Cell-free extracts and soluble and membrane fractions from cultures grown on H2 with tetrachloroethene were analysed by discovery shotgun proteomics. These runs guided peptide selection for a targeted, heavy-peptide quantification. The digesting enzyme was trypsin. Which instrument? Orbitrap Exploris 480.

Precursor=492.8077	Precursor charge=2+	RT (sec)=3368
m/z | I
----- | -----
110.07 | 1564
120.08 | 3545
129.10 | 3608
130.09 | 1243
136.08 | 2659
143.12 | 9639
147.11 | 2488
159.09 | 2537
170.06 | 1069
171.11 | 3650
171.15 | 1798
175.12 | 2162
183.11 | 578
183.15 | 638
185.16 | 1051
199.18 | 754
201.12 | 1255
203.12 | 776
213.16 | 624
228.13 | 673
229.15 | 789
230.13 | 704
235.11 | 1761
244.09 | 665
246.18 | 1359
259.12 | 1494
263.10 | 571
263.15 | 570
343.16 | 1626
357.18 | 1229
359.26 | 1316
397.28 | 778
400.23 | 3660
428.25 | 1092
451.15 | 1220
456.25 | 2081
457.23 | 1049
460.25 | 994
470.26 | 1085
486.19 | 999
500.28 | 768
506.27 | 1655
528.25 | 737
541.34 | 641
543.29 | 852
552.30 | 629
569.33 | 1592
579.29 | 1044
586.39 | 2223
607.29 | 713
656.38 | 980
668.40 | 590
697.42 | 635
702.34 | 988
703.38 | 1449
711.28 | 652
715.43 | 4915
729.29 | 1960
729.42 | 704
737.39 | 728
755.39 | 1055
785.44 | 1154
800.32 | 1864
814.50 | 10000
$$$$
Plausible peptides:
* AVVENILVK 0.99
Mods: none
Theoretical neutral mass: 983.6015 Da
Precursor error: -0.7 ppm
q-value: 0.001
Neutral mass: 983.601 Da
Fragment assignments: {"y1": 147.11, "y2": 246.18, "y3": 359.26, "y5": 586.39, "y6": 715.43, "y7": 814.50, "b2": 171.11, "y1-H2O": 129.10, "y1-NH3": 130.09, "y2-NH3": 229.15, "y6-H2O": 697.42, "a2": 143.12, "int(VEN)": 343.16, "int(ENI)": 357.18, "int(VENI)": 456.25, "int(ENIL)": 470.26}